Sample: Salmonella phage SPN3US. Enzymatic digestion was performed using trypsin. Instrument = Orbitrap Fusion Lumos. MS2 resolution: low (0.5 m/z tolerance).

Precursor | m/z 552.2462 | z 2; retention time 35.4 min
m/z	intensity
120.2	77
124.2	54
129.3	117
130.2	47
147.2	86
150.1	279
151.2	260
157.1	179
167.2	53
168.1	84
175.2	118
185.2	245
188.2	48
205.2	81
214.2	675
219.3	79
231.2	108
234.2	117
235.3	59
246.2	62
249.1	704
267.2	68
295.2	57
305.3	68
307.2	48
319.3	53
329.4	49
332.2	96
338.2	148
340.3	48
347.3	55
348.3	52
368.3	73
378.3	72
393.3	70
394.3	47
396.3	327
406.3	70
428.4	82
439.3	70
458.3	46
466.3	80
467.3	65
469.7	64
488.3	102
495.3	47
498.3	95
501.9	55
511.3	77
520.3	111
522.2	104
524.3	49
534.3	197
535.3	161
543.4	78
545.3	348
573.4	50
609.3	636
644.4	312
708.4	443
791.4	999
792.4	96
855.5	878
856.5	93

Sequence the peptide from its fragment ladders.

Precursor: m/z 552.2462; charge: 2+; neutral mass: 1102.478 Da.

Take water plus a proton (19.018) as the start and read the y series from the C-terminus:
y1 175.2: +156.2 = R
y2 246.2: +71.0 = A
y3 393.3: +147.1 = perhaps F, or M(+15.99)
y4 522.2: +128.9 = E
y5 609.3: +87.1 = S
y6 708.4: +99.1 = V
y7 855.5: +147.1 = F
Last y ion to whole peptide (MH+): 248.0 = perhaps F + T, or M(+15.99) + T (order unknown)

The b ions, taken from the N-terminus, build up from a proton (1.007):
b2 249.1: +248.1 = perhaps F + T, or M(+15.99) + T (order unknown)
b3 396.3: +147.2 = F
b4 495.3: +99.0 = V

These singly charged ions give only part of the sequence: <248.1>FVSE<147.1>AR.

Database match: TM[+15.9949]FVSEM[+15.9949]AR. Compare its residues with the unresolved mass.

- TM[+15.9949]: calculated 248.083, observed 248.1
- M[+15.9949]: calculated 147.035, observed 147.1
Peptide mass: 1102.479 Da (calculated).

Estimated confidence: 99%
Labelled peaks: y1 (175.2), y2 (246.2), y3 (393.3), y4 (522.2), y5 (609.3), y5 2+ (305.3), y6 (708.4), y7 (855.5), y7 2+ (428.4), y8 2+ (501.9), b2 (249.1), b3 (396.3), b4 (495.3), y1-H2O (157.1), b2-H2O (231.2), b3-H2O (378.3), a3 (368.3), parent-H2O 2+ (543.4), imm F (120.2), y7 iso1 (856.5)